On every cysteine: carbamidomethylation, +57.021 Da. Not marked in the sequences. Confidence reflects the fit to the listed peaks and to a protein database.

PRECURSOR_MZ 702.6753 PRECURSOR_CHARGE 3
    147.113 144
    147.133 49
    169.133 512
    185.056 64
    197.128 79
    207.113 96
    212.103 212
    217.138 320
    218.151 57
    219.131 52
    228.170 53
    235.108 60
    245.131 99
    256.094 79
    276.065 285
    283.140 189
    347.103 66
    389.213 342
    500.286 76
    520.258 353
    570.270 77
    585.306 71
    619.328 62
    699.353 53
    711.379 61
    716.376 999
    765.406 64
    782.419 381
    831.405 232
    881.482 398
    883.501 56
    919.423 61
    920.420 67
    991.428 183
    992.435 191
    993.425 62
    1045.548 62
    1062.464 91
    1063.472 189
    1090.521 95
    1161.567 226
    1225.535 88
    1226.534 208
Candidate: VKASNPNAVYACDPVMGNAK (very strong, 99%)
Elemental formula: C89H144N26O29S2; Calculated monoisotopic mass: 2105.0034 Da; Error: +0.3 ppm; Explained intensity: 75%; Backbone bonds with an ion: 14 of 19
Annotation: y7 (716.376) | internal PV-CO (169.133) | b9 (881.482) | b8 (782.419) | y5 (520.258) | y4 (389.213) | internal CD (276.065) | y8 (831.405) | internal NP (212.103) | y9 isotope (992.435) | internal PNA (283.140) | y9 (991.428) | y1 (147.113) | internal YA-CO (207.113) | y10 (1062.464) | y11 (1225.535) | internal PV (197.128) | internal PVMGNA (570.270) | b5 (500.286) | internal ACD (347.103) | y6 (619.328) | b7 (711.379) | internal YA (235.108) | y2 (218.151) | y7-NH3 (699.353) | b2 (228.170)

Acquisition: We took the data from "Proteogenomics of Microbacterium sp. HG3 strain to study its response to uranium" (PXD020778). The sample derives from Microbacterium sp. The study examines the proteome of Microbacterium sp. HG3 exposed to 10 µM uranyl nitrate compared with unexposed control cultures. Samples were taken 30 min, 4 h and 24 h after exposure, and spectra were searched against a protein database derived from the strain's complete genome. Conditions of this sample: strain: HG3. enzyme=trypsin. These spectra were measured on Q Exactive HF.